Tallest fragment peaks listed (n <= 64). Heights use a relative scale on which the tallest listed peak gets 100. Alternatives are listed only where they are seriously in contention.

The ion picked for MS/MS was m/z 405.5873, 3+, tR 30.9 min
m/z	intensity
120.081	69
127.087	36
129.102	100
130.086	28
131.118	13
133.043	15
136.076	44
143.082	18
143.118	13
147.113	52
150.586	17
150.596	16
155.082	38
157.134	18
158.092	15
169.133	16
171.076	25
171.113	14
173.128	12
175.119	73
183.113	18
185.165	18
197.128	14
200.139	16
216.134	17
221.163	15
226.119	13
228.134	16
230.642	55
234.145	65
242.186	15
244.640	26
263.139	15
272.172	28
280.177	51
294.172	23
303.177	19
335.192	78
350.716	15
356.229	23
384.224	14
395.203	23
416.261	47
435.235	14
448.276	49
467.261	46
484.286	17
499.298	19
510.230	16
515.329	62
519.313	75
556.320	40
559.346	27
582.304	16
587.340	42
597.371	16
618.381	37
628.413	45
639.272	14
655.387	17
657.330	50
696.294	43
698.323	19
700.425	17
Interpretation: IKNLQVALTSK (prob. 0.95)
Chemical formula: C54H99N15O16; Mass error: +0.5 ppm; Matched intensity: 29%; Source protein: Collagen alpha-3(VI) chain (COL6A3, P12111); Location: 2473-2483; Protein's organism: Homo sapiens; Residues the ladder does not order: I1-K2, L4-Q5
Assignments: 147.113 = y1; 234.145 = y2; 335.192 = y3; 448.276 = y4; 519.313 = y5; 618.381 = y6; 242.186 = b2; 356.229 = b3; 597.371 = b5; 129.102 = y1-H2O; 130.086 = y1-NH3; 216.134 = y2-H2O; 484.286 = int(KNLQ)

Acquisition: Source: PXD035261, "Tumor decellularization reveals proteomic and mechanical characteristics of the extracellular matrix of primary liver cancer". This one is from Homo sapiens. Proteins were cut into peptides with trypsin. The spectra come from Orbitrap Fusion Lumos, and fragmentation was by HCD.